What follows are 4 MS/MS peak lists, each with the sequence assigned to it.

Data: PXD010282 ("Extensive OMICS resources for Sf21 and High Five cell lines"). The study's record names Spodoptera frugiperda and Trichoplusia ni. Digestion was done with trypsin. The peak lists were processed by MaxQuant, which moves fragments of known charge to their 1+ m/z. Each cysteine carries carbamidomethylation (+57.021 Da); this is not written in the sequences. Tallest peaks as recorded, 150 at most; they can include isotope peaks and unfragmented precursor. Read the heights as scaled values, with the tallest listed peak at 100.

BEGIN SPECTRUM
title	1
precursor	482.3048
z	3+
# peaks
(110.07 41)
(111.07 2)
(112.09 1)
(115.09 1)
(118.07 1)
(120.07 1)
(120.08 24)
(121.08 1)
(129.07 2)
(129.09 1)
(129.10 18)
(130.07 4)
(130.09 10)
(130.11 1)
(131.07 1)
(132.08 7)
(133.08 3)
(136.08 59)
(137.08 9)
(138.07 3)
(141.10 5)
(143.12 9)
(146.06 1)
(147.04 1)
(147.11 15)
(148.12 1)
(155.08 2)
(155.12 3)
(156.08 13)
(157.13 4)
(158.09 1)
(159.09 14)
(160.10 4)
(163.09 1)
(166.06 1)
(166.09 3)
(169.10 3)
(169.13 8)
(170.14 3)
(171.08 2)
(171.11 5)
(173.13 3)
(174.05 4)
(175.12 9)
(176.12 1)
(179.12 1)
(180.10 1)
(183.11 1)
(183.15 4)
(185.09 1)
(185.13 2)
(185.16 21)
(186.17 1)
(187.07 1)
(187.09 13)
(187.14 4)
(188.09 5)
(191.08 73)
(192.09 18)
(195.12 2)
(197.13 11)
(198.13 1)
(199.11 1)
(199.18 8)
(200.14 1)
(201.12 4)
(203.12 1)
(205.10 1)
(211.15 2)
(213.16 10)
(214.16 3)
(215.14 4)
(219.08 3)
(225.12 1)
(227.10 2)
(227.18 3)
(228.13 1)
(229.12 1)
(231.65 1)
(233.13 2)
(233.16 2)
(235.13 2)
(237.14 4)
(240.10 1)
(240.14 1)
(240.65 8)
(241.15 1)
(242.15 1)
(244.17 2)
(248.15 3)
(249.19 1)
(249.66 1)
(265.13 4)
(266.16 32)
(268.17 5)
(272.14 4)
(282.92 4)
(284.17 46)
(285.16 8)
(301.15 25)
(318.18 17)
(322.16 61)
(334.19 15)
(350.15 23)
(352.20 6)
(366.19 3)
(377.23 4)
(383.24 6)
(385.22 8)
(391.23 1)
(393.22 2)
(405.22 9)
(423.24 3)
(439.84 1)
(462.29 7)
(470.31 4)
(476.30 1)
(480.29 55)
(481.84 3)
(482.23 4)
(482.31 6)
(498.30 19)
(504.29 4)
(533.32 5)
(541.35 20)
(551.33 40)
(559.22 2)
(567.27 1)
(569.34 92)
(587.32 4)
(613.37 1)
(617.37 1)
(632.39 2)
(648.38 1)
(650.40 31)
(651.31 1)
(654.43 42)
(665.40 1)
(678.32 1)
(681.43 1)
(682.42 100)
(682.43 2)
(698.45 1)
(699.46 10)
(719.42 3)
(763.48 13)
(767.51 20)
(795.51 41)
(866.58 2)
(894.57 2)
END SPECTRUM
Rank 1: RDLLALLVAPVHK, probability 0.99
Share of listed intensity explained: 59%; Organism: Spodoptera frugiperda; Measured neutral mass: 1443.893 Da
Matched peaks:
110.07,imm H
111.07,imm H isotope
112.09,imm R-17
129.10,y(1)-18
130.09,y(1)-17
130.11,y(1)-18 isotope
141.10,internal AP-28
143.12,internal VA-28
147.11,y(1)
148.12,y(1) isotope
157.13,internal LA-28
169.10,internal AP
169.13,internal PV-28
171.11,internal VA
185.13,internal LA
185.16,internal LV-28
186.17,internal LV-28 isotope
197.13,internal PV
198.13,internal PV isotope
199.18,internal LL-28
201.12,internal DL-28
213.16,internal LV
227.18,internal LL
229.12,internal DL
237.14,internal VH
240.65,y(4)(2+)
241.15,y(4)(2+) isotope
249.66,b(4)(2+)
266.16,y(2)-18
268.17,internal VAP
272.14,b(2)
284.17,y(2)
334.19,internal PVH
383.24,y(3)
385.22,b(3)
405.22,internal APVH
470.31,a(4)
476.30,parent-18(3+)
480.29,y(4)
498.30,b(4)
541.35,a(5)
551.33,y(5)
569.34,b(5)
650.40,y(6)
654.43,a(6)
665.40,b(6)-17
682.42,b(6)
763.48,y(7)
767.51,a(7)
795.51,b(7)
866.58,a(8)
894.57,b(8)

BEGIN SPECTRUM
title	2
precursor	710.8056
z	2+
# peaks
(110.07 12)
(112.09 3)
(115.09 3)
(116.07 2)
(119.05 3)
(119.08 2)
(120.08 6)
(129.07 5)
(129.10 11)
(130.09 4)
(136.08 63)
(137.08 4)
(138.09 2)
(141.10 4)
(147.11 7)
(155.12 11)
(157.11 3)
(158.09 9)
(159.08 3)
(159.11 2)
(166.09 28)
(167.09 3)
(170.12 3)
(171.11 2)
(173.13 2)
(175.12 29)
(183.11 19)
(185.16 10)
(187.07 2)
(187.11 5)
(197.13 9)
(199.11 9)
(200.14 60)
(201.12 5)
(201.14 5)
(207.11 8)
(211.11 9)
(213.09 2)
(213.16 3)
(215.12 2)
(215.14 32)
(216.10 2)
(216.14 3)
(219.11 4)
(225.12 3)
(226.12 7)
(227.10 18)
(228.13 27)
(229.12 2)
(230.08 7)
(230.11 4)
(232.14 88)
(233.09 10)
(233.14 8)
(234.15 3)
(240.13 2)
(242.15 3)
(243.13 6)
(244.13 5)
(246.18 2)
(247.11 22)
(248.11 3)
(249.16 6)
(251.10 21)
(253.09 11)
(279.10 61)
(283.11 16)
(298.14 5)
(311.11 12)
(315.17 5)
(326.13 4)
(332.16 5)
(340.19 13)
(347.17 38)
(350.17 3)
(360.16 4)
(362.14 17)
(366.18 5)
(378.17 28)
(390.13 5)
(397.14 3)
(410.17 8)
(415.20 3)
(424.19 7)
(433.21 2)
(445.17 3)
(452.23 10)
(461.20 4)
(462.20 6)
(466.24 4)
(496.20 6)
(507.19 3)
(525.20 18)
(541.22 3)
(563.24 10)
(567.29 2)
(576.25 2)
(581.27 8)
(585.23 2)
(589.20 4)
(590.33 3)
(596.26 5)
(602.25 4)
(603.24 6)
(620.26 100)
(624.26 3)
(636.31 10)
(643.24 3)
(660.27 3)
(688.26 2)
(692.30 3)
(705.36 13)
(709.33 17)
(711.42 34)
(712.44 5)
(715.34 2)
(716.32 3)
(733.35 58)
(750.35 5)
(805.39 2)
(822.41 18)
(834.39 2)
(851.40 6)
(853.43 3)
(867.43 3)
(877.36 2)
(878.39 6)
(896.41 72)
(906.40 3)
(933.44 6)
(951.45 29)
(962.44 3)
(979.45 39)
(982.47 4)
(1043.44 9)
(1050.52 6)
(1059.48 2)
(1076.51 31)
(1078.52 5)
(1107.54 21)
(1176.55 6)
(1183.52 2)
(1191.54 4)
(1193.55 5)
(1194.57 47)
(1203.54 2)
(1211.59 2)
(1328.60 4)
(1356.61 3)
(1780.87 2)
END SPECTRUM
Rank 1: YDVM[Oxidation]YIGTDDGR, probability 0.99
Share of listed intensity explained: 50%; Measured neutral mass: 1419.597 Da
Matched peaks:
112.09,imm R-17
136.08,imm Y
137.08,imm Y isotope
157.11,y(1)-18
158.09,y(1)-17
159.08,internal GT
171.11,internal IG
175.12,y(1)
215.12,y(2)-17
232.14,y(2)
233.14,y(2) isotope
234.15,y(2) 2nd isotope
247.11,internal VM[Oxidation]
248.11,internal VM[Oxidation] isotope
251.10,a(2)
279.10,b(2)
283.11,internal M[Oxidation]Y-28
311.11,internal M[Oxidation]Y
347.17,y(3)
350.17,a(3)
360.16,b(3)-18
362.14,internal DVM[Oxidation]
378.17,b(3)
410.17,internal VM[Oxidation]Y
424.19,internal M[Oxidation]YI
445.17,y(4)-17
461.20,b(4)-64
462.20,y(4)
507.19,b(4)-18
525.20,b(4)
563.24,y(5)
602.25,y(6)-18
603.24,y(6)-17
620.26,y(6)
624.26,b(5)-64
660.27,a(5)
688.26,b(5)
715.34,y(7)-18
716.32,y(7)-17
733.35,y(7)
896.41,y(8)
979.45,y(9)-64
1043.44,y(9)
1078.52,y(10)-64
1193.55,y(11)-64

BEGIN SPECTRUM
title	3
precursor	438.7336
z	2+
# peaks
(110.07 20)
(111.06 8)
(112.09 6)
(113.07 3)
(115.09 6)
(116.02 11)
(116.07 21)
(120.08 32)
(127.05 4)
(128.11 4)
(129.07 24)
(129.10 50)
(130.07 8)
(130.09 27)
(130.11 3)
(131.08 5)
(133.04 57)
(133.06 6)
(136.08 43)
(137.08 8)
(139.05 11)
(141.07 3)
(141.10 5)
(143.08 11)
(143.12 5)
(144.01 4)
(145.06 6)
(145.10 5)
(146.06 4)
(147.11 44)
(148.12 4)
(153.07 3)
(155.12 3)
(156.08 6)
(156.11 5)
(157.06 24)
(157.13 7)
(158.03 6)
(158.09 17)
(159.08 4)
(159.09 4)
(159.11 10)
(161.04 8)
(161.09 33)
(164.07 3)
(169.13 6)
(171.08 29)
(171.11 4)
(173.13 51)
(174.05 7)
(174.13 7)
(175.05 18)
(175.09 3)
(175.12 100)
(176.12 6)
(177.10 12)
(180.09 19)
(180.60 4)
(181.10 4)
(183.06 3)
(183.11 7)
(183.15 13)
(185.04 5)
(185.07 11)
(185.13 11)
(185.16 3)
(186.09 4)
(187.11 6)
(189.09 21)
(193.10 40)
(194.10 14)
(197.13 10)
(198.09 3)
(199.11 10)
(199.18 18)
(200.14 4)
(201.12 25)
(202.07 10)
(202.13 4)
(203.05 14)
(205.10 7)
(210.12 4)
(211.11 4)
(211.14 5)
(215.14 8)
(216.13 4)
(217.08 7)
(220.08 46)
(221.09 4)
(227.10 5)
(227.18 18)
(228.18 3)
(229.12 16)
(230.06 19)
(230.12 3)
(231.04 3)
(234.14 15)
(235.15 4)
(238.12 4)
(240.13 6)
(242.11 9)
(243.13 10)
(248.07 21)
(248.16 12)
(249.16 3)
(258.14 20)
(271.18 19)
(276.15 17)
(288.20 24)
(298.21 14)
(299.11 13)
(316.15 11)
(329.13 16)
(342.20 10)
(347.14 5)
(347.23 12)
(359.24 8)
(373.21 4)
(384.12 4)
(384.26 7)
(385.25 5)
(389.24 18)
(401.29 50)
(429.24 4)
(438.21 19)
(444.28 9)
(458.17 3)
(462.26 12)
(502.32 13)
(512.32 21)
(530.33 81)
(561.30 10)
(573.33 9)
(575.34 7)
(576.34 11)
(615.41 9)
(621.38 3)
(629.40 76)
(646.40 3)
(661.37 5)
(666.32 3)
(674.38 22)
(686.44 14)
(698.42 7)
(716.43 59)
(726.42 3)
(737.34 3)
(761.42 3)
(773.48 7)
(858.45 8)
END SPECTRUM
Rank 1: CSVELLR, probability 0.99
Share of listed intensity explained: 33%; Measured neutral mass: 875.453 Da
Matched peaks:
112.09,imm R-17
133.04,a(1)
158.09,y(1)-17
175.12,y(1)
176.12,y(1) isotope
220.08,a(2)
230.06,b(2)-18
248.07,b(2)
271.18,y(2)-17
288.20,y(2)
316.15,internal SVE
329.13,b(3)-18
342.20,internal VEL
347.14,b(3)
384.26,y(3)-17
401.29,y(3)
429.24,internal SVEL
458.17,b(4)-18
512.32,y(4)-18
530.33,y(4)
629.40,y(5)
698.42,y(6)-18
716.43,y(6)

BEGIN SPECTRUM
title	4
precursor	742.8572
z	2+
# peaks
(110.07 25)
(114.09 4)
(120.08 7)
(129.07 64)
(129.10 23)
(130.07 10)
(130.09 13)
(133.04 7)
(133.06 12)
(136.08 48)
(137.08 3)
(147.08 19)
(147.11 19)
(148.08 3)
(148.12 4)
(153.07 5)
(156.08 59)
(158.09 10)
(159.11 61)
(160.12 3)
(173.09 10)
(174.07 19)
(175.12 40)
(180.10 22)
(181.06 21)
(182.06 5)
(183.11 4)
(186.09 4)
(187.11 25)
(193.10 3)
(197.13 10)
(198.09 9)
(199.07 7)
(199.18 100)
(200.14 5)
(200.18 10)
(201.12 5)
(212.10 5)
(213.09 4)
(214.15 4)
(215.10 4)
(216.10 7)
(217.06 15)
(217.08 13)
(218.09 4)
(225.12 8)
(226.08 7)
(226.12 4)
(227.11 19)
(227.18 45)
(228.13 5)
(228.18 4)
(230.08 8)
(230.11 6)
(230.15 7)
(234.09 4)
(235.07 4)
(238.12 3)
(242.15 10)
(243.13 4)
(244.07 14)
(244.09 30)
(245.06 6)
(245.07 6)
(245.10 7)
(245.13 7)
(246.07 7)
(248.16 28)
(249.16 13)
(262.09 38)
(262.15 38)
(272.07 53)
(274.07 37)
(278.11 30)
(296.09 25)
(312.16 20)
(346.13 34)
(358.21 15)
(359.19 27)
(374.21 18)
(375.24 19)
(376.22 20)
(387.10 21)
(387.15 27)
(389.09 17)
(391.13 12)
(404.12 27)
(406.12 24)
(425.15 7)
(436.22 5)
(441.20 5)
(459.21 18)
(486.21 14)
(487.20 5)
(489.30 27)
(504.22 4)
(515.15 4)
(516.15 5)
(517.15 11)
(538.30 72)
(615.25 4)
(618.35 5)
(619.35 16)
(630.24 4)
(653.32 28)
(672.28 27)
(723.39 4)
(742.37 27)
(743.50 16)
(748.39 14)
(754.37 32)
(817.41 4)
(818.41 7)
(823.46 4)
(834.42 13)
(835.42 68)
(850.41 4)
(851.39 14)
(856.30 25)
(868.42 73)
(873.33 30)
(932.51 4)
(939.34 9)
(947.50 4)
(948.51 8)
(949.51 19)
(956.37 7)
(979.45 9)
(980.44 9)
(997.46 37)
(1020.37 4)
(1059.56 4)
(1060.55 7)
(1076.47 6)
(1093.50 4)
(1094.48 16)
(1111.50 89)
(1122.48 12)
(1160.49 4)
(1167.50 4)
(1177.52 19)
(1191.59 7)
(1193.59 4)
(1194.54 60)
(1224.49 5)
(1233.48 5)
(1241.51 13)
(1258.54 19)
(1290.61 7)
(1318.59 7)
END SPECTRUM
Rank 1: LIM[Oxidation]NENTDYLSR, probability 0.99
Share of listed intensity explained: 33%; Measured neutral mass: 1483.700 Da
Matched peaks:
136.08,imm Y
137.08,imm Y isotope
158.09,y(1)-17
175.12,y(1)
199.18,a(2)
200.18,a(2) isotope
227.18,b(2)
228.18,b(2) isotope
245.13,y(2)-17
262.15,y(2)
358.21,y(3)-17
374.21,b(3)
375.24,y(3)
391.13,internal M[Oxidation]NE
538.30,y(4)
653.32,y(5)
754.37,y(6)
850.41,y(7)-18
851.39,y(7)-17
868.42,y(7)
979.45,y(8)-18
997.46,y(8)
1093.50,y(9)-18
1094.48,y(9)-17
1111.50,y(9)
1194.54,y(10)-64
1241.51,y(10)-17
1258.54,y(10)